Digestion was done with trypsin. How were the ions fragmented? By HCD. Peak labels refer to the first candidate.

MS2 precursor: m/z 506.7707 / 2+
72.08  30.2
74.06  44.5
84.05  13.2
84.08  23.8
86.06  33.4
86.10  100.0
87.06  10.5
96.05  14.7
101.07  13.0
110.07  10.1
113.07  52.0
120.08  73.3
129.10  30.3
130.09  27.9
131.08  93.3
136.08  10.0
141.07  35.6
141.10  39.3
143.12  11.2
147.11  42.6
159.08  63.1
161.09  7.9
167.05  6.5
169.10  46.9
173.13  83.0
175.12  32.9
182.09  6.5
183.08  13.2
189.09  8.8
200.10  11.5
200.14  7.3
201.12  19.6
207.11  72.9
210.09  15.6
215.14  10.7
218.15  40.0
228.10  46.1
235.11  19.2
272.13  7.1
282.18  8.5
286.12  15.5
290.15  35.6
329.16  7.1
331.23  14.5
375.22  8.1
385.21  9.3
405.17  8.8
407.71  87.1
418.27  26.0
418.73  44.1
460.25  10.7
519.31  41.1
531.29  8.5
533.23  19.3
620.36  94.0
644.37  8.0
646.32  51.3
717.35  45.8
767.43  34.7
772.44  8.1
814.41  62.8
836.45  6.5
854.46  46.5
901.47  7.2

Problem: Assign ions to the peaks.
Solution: 147.11 [y1 +K], 218.15 [y2 +A], 331.23 [y3 +L], 418.27 [y4 +S], 519.31 [y5 +T], 620.36 [y6 +T], 767.43 [y7 +F], 854.46 [y8 +S], 159.08 [b2 +GT], 129.10 [y1-H2O], 130.09 [y1-NH3], 200.14 [y2-H2O], 201.12 [y2-NH3], 375.22 [y7-H2O++], 836.45 [y8-H2O], 418.73 [y8-H2O++], 141.07 [b2-H2O], 228.10 [b3-H2O], 131.08 [a2], 161.09 [int(TS-CO)], 189.09 [int(TS)], 207.11 [int(SF-CO)], 235.11 [int(SF)], 74.06 [immonium T], 84.08 [immonium K-NH3], 86.10 [immonium L/I], 120.08 [immonium F]

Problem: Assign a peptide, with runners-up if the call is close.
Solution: GTSFTTSLAK [0.99]

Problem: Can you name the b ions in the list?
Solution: b2.

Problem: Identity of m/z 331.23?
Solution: m/z: 331.23 | Ion: y3 | Description: the last 3 residues (LAK), charge 1+

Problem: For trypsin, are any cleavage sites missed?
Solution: No.

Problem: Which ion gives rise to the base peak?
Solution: The peak at m/z 86.10 is assigned to immonium L/I, which represents the immonium ion of leucine or isoleucine.